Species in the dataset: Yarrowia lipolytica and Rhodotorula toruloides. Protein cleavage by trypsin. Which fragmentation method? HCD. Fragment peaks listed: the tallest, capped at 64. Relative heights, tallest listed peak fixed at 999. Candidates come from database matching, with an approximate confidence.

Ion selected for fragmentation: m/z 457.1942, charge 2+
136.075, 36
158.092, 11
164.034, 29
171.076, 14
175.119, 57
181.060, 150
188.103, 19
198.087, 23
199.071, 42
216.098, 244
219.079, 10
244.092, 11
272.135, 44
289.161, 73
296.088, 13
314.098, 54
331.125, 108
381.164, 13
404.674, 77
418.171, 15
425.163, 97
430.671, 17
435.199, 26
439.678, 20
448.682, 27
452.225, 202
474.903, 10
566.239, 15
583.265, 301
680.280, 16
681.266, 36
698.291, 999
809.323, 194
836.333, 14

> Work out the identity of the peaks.
y1 at 175.119, y2 at 289.161, y3 at 452.225, y4 at 583.265, y5 at 698.291, b2 at 216.098, b3 at 331.125, y1-NH3 at 158.092, y2-NH3 at 272.135, y3-NH3 at 435.199, y4-NH3 at 566.239, y5-H2O at 680.280, y5-NH3 at 681.266, y6-NH3 at 809.323, y6-H2O++ at 404.674, b2-H2O at 198.087, b2-NH3 at 199.071, b3-NH3 at 314.098, a2 at 188.103, prec-NH3++ at 448.682, int(QD) at 244.092, Y immonium at 136.075

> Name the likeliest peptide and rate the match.
1. SQDMYNR, probability 0.99

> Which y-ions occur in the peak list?
y1, y2, y3, y4 and y5.

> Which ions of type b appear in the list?
b2 and b3.

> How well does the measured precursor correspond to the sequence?
The theoretical m/z is 457.1953, which gives an error of -2.3 ppm.

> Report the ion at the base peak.
The peak at m/z 698.291 belongs to y5, i.e. the last 5 residues (DMYNR), charge 1+.